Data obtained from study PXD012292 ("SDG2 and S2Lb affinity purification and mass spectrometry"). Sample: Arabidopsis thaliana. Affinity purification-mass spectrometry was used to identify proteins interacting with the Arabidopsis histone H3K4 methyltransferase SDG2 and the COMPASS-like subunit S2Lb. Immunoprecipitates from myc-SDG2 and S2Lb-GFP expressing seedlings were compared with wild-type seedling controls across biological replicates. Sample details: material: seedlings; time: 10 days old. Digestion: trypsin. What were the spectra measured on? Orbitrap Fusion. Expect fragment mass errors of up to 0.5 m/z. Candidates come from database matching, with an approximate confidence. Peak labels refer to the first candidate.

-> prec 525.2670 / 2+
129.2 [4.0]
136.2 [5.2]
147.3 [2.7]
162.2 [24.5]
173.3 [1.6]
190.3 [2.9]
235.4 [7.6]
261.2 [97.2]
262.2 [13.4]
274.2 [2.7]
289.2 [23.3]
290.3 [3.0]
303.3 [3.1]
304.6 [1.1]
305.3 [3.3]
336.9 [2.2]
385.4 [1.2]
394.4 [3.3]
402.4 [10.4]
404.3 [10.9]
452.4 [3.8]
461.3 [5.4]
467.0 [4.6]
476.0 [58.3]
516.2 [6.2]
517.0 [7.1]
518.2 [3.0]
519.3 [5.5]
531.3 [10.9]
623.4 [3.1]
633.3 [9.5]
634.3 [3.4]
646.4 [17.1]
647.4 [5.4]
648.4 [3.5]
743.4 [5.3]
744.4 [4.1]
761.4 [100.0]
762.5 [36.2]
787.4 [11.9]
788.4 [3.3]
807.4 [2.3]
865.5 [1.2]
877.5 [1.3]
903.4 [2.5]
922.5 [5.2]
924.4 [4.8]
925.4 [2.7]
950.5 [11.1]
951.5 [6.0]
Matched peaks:
mz,ion
147.3,y1 +K
303.3,y2 +R
402.4,y3 +V
531.3,y4 +E
646.4,y5 +D
761.4,y6 +D
924.4,y7 +Y
289.2,b2 +(+26)-VY
404.3,b3 +D
519.3,b4 +D
903.4,b7 +EVR
129.2,y1-H2O
385.4,y3-NH3
743.4,y6-H2O
261.2,a2
136.2,immonium Y
647.4,y5 13C
762.5,y6 13C
925.4,y7 13C
What it could be:
1) (+26)-VYDDEVRK [0.45]
Observed mass: 1048.519 Da